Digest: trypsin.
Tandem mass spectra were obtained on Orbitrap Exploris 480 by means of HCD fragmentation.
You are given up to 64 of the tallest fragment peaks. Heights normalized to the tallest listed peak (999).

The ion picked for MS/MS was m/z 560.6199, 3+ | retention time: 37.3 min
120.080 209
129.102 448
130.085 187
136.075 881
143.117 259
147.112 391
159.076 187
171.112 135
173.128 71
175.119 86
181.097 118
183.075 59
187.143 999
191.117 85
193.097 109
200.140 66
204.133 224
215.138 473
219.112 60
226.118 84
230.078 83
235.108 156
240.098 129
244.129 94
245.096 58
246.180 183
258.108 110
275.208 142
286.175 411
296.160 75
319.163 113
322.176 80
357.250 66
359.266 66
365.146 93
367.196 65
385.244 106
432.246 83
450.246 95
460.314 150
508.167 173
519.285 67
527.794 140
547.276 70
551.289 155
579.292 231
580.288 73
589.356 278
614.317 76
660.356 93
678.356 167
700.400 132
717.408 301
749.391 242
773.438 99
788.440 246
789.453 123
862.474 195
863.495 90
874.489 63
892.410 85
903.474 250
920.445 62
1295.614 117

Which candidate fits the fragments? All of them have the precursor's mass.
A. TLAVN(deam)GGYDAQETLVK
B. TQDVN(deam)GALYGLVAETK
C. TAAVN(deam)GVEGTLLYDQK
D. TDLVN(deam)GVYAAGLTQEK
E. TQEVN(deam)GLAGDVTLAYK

Answer: A

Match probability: 95%
Fragment ions: y1-18 (129.102) | y1-17 (130.085) | imm. Y (136.075) | int AV-28 (143.117) | y1 (147.112) | int AV (171.112) | a2 (187.143) | b2 (215.138) | int N(deam)GG (230.078) | int QE-18 (240.098) | y2 (246.180) | int QE (258.108) | b3 (286.175) | a4 (357.250) | y3 (359.266) | b4 (385.244) | y4 (460.314) | y5 (589.356) | b7 (614.317) | y6-17 (700.400) | y6 (717.408) | y7 (788.440) | b9 (892.410) | y8 (903.474) | y12 (1295.614)